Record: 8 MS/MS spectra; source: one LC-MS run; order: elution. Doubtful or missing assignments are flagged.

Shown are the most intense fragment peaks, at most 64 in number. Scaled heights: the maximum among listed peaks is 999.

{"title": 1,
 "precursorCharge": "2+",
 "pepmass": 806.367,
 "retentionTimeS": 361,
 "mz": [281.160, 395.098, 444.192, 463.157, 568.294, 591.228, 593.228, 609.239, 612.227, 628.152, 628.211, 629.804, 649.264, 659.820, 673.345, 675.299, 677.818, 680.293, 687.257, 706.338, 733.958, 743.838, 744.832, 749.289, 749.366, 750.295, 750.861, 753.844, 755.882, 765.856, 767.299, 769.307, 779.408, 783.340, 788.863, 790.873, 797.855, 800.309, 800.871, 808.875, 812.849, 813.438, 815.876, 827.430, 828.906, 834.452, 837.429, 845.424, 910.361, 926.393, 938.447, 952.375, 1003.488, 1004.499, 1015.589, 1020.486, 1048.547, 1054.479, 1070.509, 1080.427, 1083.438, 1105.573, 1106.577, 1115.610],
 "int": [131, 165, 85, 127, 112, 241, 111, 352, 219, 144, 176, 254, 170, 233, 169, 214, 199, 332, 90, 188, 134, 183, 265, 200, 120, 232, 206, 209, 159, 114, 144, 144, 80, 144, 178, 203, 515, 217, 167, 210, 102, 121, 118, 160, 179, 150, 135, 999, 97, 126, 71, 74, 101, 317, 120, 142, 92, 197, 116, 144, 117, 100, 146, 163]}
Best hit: SC[Carbamidomethyl]M[Oxidation]LTGTPESVQSAK
Confidence in the match: 90%
Labelled peaks:
* 845.424 = y8+
* 1003.488 = y10+
* 395.098 = b3+
* 609.239 = b5+
* 767.299 = b7+
* 1080.427 = b10+
* 827.430 = y8-H2O+
* 753.844 = y14-H2O++
* 591.228 = b5-H2O+
* 749.289 = b7-H2O+
* 797.855 = p-NH3++

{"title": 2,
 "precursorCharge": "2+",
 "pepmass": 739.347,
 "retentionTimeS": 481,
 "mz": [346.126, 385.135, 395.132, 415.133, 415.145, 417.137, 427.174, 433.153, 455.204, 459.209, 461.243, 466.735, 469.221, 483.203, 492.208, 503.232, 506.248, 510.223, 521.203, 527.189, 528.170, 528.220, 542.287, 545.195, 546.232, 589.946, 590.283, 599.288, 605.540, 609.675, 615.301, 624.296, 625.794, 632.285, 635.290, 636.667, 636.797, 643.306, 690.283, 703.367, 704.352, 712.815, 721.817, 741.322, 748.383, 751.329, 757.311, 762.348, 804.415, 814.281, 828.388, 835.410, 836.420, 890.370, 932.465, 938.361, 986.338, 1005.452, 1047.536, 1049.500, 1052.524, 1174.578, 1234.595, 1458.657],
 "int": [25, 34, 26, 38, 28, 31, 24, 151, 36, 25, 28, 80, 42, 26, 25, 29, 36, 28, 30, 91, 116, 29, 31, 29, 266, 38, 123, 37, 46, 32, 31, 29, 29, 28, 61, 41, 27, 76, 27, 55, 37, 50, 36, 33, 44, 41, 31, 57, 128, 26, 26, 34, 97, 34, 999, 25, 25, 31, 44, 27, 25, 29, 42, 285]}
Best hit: SSEELPSLENTGSK
Confidence in the match: 99%
Labelled peaks:
* 506.248 = y5+
* 635.290 = y6+
* 748.383 = y7+
* 835.410 = y8+
* 932.465 = y9+
* 466.735 = y9++
* 1174.578 = y11+
* 433.153 = b4+
* 546.232 = b5+
* 643.306 = b6+
* 415.145 = b4-H2O+
* 528.220 = b5-H2O+
Another precursor seems to contribute: QDWDQTIETGQR, 2+, precursor 738.83. Ions: y4+ 461.243, b4+ 545.195, y5+ 590.283, y6+ 703.367, y7+ 804.415

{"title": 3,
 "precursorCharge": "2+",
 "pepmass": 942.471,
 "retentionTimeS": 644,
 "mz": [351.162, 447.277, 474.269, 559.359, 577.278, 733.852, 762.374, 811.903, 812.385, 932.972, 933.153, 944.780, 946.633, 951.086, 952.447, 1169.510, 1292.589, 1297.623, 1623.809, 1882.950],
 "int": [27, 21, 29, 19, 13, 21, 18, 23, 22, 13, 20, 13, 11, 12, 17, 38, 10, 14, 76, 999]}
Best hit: VVGFALQAEMNHFHQR
Confidence in the match: 60%
Alternative assignments: something unlisted 40%
Labelled peaks:
* 1169.510 = y9+
* 474.269 = b5+
* 1297.623 = b12+

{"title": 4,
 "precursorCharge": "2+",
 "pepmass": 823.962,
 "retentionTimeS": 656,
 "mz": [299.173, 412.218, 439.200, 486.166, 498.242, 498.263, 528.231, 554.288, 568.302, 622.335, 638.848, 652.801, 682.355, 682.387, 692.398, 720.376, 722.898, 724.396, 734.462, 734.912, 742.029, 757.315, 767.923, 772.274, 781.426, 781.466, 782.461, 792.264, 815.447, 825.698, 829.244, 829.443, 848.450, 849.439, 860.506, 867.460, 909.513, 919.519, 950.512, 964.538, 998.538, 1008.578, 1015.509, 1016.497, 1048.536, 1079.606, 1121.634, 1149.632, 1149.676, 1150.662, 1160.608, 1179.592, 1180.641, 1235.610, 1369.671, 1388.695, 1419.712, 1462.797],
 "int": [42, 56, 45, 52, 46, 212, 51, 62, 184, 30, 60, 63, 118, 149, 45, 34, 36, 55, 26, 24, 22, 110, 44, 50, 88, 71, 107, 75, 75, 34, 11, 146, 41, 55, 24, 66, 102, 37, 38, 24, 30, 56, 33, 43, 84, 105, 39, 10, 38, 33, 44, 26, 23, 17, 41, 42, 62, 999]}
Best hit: LAPANTAVQVIAPPER
Confidence in the match: 90%
Labelled peaks:
* 498.263 = y4+
* 682.387 = y6+
* 781.466 = y7+
* 909.513 = y8+
* 1008.578 = y9+
* 1079.606 = y10+
* 1462.797 = y14+
* 568.302 = b6+
* 1149.676 = b12+
* 638.848 = y12-H2O++
* 722.898 = y14-H2O++
* 848.450 = b9-H2O+
* 849.439 = b9-NH3+
* 815.447 = p-NH3++
* 299.173 = internal AVQ
* 554.288 = internal PANTAV

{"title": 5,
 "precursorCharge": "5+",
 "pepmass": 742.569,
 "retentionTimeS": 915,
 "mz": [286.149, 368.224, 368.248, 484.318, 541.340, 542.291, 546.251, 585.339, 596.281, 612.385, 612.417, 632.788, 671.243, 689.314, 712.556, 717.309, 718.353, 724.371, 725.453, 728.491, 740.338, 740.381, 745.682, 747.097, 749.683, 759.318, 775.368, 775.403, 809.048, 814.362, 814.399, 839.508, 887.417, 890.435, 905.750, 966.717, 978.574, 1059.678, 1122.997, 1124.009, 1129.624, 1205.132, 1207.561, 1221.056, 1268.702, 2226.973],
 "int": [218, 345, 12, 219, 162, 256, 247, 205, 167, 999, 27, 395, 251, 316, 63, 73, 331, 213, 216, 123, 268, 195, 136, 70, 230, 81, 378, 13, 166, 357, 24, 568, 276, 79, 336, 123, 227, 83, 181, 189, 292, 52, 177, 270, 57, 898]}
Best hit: LGIHSESC[Carbamidomethyl]HGWVLGEHGDSSVPVWSGVNIAGVPLR
Confidence in the match: 90%
Labelled peaks:
* 484.318 = y4+
* 541.340 = y5+
* 612.385 = y6+
* 725.453 = y7+
* 839.508 = y8+
* 1268.702 = y12+
* 724.371 = b7+
* 632.788 = b11++
* 1122.997 = b21++
* 1221.056 = b23++
* 814.362 = b23+++
* 368.224 = y3-NH3+
* 978.574 = y10-NH3+
* 2226.973 = b21-H2O+

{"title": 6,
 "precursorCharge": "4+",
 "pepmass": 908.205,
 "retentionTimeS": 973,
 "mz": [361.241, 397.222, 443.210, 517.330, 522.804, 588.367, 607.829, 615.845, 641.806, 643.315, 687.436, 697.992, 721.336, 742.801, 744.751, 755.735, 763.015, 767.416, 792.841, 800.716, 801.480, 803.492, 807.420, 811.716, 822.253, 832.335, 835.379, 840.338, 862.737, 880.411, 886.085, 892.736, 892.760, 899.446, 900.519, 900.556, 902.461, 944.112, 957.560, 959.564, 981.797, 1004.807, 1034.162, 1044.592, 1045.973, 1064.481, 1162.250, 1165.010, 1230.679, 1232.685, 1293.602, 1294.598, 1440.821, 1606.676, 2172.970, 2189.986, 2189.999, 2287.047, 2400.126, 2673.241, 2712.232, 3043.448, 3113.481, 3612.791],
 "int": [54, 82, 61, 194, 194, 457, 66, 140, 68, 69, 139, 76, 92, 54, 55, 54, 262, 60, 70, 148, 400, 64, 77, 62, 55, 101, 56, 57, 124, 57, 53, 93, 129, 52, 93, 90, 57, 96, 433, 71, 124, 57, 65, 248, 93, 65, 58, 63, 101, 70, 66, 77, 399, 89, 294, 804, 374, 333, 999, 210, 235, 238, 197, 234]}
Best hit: LGVNPTSC[Carbamidomethyl]HGWVLGEHGDSSVPIWSGVNVAGVTLK
Confidence in the match: 90%
Labelled peaks:
* 361.241 = y3+
* 517.330 = y5+
* 588.367 = y6+
* 687.436 = y7+
* 801.480 = y8+
* 900.556 = y9+
* 957.560 = y10+
* 1044.592 = y11+
* 522.804 = y11++
* 1230.679 = y12+
* 615.845 = y12++
* 1440.821 = y14+
* 1045.973 = b20++
* 2189.999 = b21+
* 2287.047 = b22+
* 763.015 = b22+++
* 2400.126 = b23+
* 800.716 = b23+++
* 1293.602 = b24++
* 862.737 = b24+++
* 2673.241 = b25+
* 981.797 = b28+++
* 3113.481 = b30+
* 2172.970 = b21-NH3+
* 2712.232 = b26-H2O+
* 397.222 = internal PIW

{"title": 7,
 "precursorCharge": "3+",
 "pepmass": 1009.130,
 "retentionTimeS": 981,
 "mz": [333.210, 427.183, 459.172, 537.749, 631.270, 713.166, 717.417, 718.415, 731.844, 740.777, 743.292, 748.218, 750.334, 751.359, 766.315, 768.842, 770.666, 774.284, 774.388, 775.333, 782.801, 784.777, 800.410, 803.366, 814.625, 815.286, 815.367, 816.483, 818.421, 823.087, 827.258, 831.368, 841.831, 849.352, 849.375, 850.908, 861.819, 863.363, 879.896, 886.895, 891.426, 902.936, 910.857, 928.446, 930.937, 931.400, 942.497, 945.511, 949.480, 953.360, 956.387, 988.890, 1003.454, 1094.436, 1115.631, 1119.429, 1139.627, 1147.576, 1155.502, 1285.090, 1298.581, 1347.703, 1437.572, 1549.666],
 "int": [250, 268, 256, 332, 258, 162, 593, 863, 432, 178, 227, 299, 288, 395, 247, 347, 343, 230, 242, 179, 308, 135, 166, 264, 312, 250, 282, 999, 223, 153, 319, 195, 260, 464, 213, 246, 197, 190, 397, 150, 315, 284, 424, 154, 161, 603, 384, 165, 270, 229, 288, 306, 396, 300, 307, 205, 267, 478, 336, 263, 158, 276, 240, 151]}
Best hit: ELQSEDFELEEEAESLDSEVPTVSVSK
Confidence in the match: 90%
Labelled peaks:
* 333.210 = y3+
* 717.417 = y7+
* 816.483 = y8+
* 945.511 = y9+
* 1147.576 = y11+
* 1347.703 = y13+
* 774.388 = y15++
* 849.352 = b7+
* 1549.666 = b13+
* 831.368 = b7-H2O+
* 1003.454 = p-NH3+++
* 459.172 = internal EEEA

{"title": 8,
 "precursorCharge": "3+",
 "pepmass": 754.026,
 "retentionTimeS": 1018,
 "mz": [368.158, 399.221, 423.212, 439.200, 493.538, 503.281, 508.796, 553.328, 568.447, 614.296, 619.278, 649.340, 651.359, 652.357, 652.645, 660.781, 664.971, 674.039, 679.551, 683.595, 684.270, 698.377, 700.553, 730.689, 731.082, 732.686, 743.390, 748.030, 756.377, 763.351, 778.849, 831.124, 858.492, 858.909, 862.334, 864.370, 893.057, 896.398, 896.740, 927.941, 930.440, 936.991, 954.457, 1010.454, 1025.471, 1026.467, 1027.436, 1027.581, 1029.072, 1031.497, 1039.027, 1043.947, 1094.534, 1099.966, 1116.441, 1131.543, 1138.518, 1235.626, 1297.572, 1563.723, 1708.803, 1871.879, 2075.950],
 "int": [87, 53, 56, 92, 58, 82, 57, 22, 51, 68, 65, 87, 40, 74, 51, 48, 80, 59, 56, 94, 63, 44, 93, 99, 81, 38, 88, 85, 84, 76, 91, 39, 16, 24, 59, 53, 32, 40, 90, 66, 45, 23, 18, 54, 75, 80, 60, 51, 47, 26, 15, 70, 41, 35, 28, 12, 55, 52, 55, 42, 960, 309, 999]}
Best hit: AIGFYPSEEKIEDMFNEIK
Confidence in the match: 90%
Labelled peaks:
* 503.281 = y4+
* 1025.471 = y8+
* 1708.803 = y14+
* 2075.950 = y17+
* 649.340 = b6+
* 1235.626 = b11+
* 1871.879 = b16+
* 927.941 = y15-NH3++
* 748.030 = p-H2O+++
* 368.158 = internal GFY
* 1026.467 = y8+ iso1

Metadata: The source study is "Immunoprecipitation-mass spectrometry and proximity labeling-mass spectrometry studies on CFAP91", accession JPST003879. Source species: Mus musculus. The study asks which proteins interact with or lie close to the radial spoke 3 protein CFAP91 in mouse testis and sperm. Testis lysates from wild-type mice and from Cfap91 knockout mice rescued with a CFAP91-BioID2-3xFLAG transgene were immunoprecipitated with anti-FLAG. Sperm from the same genotypes were biotin-labelled and streptavidin pull-downs were analysed by LC-MS/MS. Sample conditions: method: nanoLC-MS/MS, timsTOF Pro. The peptides come from proteins digested with trypsin.